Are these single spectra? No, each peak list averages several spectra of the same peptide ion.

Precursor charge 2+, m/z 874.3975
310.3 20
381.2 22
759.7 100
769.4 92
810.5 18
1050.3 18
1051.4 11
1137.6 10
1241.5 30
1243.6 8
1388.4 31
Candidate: VLM(ox)M(ox)NTGAEASETAYK
Est. probability: 0.90
PTMs: oxidation on M3 and oxidation on M4 | Molecular formula: C72H118N18O28S2 | Intensity explained: 93% | Bond coverage: 7 of 15
Ions assigned: 310.3 (y2) | 381.2 (y3) | 769.4 (y7) | 1241.5 (y12) | 1388.4 (y13) | 1050.3 (b10) | 1137.6 (b11) | 759.7 (y14-H2O++) | 1051.4 (b10 M+1)

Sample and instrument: The sample was taken from Plasmodium falciparum. Fragmented by CID. Fragments were measured at unit resolution, so match them within 0.5 m/z.